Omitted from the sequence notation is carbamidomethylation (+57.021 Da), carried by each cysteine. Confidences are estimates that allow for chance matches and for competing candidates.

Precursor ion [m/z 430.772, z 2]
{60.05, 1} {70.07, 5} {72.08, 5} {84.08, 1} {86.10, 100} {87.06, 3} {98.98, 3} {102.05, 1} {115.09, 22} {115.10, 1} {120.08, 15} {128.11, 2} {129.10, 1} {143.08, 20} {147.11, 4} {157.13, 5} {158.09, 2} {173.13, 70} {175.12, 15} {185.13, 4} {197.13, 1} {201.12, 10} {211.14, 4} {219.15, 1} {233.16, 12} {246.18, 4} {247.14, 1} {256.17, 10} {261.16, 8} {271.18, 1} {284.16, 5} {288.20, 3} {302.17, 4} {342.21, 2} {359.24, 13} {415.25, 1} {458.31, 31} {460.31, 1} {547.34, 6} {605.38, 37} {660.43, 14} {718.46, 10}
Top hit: AALFVALR
ID confidence: very strong
Next best: nothing close
Modified residues: none; Calculated monoisotopic mass: 859.5280 Da; Explained intensity: 69%; Bond coverage: 6 of 7; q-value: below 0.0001; Order not shown by the fragments: none
Peaks accounted for:
  72.08 imm V
  86.10 imm L/I
  115.09 a2
  120.08 imm F
  143.08 b2
  157.13 internal AL-CO
  158.09 y1-NH3
  175.12 y1
  185.13 internal AL
  219.15 internal FV-CO
  233.16 internal LF-CO
  247.14 internal FV
  256.17 b3
  261.16 internal LF
  271.18 y2-NH3
  288.20 y2
  342.21 y3-NH3
  359.24 y3
  458.31 y4
  605.38 y5
  718.46 y6

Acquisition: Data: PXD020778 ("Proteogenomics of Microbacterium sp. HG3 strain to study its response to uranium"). Sampled organism(s): Microbacterium sp. Sample details: strain: HG3. The protein sample was treated with trypsin for digestion. Instrument of acquisition: Q Exactive HF.